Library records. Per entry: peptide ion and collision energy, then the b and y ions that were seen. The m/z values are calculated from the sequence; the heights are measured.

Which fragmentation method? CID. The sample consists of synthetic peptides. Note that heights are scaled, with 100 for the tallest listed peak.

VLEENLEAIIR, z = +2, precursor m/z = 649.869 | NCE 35
213.160 <17> <b2+>
288.203 <38> <y2+>
342.202 <9> <b3+>
401.287 <32> <y3+>
471.245 <11> <b4+>
472.324 <62> <y4+>
543.793 <27> <y9++>
585.288 <11> <b5+>
600.335 <23> <y10++>
601.367 <95> <y5+>
698.372 <21> <b6+>
714.451 <36> <y6+>
827.415 <14> <b7+>
828.494 <55> <y7+>
898.452 <15> <b8+>
957.536 <54> <y8+>
1011.536 <29> <b9+>
1086.579 <100> <y9+>
1124.620 <19> <b10+>
1199.663 <3> <y10+>

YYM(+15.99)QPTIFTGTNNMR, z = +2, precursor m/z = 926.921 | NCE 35
327.134 <1> <b2+>
420.202 <2> <y3+>
474.169 <10> <b3+>
534.245 <4> <y4+>
602.228 <16> <b4+>
626.311 <2> <y11++>
635.293 <4> <y5+>
690.340 <2> <y12++>
692.314 <22> <y6+>
699.281 <2> <b5+>
763.858 <22> <y13++>
793.362 <33> <y7+>
800.328 <4> <b6+>
845.390 <3> <y14++>
913.412 <12> <b7+>
940.431 <72> <y8+>
1053.515 <11> <y9+>
1060.481 <11> <b8+>
1154.562 <7> <y10+>
1161.529 <7> <b9+>
1218.550 <1> <b10+>
1251.615 <100> <y11+>
1319.598 <2> <b11+>
1379.674 <18> <y12+>
1526.709 <1> <y13+>
1678.724 <1> <b14+>

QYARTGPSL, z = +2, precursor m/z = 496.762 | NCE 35
316.187 <80> <y3+>
373.208 <40> <y4+>
431.214 <40> <b8++>
474.256 <100> <y5+>
630.357 <40> <y6+>
701.394 <60> <y7+>

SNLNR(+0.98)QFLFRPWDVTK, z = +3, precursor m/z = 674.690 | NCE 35
202.082 <11> <b2+>
248.160 <1> <y2+>
315.166 <6> <b3+>
347.229 <7> <y3+>
429.209 <2> <b4+>
451.248 <14> <y7++>
524.782 <20> <y8++>
561.291 <2> <b9++>
581.324 <14> <y9++>
586.294 <2> <b5+>
639.341 <5> <b10++>
648.335 <4> <y5+>
654.859 <65> <y10++>
714.353 <2> <b6+>
718.888 <47> <y11++>
745.388 <11> <y6+>
797.430 <22> <y12++>
838.421 <10> <b13++>
854.452 <100> <y13++>
861.421 <1> <b7+>
887.955 <2> <b14++>
910.994 <51> <y14++>
938.479 <3> <b15++>
974.505 <7> <b8+>
1121.574 <2> <b9+>

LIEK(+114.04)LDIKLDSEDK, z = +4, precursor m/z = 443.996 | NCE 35
147.113 <1> <y1+>
227.175 <29> <b2+>
262.140 <6> <y2+>
299.682 <8> <b4++>
316.506 <1> <y8+++>
353.666 <2> <y6++>
354.849 <4> <y9+++>
356.218 <26> <b3+>
392.543 <7> <y10+++>
413.737 <15> <b6++>
417.714 <6> <y7++>
432.590 <7> <b10+++>
470.279 <2> <b7++>
473.256 <18> <y11+++>
474.256 <84> <y8++>
478.214 <9> <y4+>
504.615 <4> <b12+++>
516.270 <100> <y12+++>
531.769 <75> <y9++>
534.327 <2> <b8++>
542.958 <2> <b13+++>
553.965 <78> <y13+++>
588.311 <32> <y10++>
593.241 <3> <y5+>
598.356 <6> <b4+>
691.898 <2> <b11++>
706.325 <5> <y6+>
709.380 <1> <y11++>
711.440 <2> <b5+>